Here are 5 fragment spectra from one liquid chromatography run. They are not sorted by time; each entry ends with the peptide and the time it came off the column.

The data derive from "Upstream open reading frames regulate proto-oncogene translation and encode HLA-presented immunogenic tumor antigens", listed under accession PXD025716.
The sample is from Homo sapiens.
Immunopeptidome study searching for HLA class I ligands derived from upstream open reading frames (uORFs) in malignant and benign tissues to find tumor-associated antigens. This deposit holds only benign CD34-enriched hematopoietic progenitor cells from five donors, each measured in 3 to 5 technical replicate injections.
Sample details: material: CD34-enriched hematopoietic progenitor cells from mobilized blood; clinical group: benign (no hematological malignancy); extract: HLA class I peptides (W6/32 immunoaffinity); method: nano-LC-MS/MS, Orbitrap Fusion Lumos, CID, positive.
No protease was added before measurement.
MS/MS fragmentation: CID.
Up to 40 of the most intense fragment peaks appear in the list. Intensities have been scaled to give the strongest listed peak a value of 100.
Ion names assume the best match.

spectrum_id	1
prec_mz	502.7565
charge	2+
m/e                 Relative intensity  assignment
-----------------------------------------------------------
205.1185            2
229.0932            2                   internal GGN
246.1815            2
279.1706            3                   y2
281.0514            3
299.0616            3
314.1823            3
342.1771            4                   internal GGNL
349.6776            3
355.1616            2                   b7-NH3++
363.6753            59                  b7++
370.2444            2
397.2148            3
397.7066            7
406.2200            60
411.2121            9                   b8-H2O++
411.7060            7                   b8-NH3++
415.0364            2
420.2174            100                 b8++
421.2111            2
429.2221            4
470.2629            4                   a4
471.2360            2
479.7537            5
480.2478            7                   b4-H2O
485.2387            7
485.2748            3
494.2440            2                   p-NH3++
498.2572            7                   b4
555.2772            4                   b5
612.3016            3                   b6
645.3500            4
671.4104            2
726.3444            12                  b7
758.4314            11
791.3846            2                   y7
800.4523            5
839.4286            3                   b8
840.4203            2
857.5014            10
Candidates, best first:
1. GRFHGGNLF (prob. 99%)
Elution time: 32.7 minutes

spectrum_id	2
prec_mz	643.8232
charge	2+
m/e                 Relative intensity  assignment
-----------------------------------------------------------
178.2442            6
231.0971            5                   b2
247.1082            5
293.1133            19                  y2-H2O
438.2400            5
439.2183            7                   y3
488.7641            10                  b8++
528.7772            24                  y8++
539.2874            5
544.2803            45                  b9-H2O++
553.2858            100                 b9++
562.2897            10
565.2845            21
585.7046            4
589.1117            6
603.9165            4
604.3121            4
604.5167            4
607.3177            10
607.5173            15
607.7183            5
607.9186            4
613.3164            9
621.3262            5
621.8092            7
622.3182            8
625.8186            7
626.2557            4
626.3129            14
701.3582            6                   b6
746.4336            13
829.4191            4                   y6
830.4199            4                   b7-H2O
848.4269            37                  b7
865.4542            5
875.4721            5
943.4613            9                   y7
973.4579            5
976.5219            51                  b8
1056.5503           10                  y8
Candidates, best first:
1. TEINRSFKEY (prob. 99%)
Elution time: 29.5 minutes

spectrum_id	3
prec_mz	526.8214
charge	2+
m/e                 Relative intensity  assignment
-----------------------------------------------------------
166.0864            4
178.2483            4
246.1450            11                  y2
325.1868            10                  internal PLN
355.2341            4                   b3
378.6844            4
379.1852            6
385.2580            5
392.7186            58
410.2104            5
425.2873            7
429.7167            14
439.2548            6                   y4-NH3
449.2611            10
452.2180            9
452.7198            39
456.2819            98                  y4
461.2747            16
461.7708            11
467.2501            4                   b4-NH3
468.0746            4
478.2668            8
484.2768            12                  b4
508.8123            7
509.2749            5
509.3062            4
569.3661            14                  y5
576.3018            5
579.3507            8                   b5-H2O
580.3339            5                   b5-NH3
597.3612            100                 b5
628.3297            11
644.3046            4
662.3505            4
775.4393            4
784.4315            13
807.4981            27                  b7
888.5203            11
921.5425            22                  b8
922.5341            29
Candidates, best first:
1. QLLELPLNL (prob. 99%)
Elution time: 96.4 minutes

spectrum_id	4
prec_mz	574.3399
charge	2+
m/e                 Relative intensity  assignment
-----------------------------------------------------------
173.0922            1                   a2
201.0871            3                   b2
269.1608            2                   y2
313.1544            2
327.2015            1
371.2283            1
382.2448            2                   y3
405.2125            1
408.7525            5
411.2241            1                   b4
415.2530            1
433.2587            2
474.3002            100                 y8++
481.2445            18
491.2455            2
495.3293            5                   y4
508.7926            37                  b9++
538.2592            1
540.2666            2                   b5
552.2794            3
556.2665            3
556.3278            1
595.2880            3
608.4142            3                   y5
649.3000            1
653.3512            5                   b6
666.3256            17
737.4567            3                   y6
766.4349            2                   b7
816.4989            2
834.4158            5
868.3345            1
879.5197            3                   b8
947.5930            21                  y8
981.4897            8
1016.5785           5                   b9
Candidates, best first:
1. AEPLEIILHL (prob. 99%)
Probably mixed in: LYQFNPAFF [z=2] - y2 (313.1544), b3 (405.2125), y4 (481.2445), b4 (552.2794), y5 (595.2880), b5 (666.3256), b7 (834.4158), b8 (981.4897)
Elution time: 89.4 minutes

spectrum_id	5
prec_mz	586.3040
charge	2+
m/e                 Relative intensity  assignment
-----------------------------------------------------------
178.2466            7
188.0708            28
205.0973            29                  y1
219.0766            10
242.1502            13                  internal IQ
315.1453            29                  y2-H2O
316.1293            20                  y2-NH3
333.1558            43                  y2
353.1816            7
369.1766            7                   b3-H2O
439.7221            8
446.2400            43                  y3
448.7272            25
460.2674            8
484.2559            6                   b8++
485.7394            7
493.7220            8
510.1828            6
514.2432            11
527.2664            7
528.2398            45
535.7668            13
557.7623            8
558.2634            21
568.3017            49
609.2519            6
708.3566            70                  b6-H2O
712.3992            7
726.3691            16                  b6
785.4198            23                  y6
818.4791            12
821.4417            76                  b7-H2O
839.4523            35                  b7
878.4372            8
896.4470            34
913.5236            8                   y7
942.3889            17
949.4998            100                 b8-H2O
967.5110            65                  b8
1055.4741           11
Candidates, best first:
1. EEKPIEIQW (prob. 99%)
Elution time: 58.4 minutes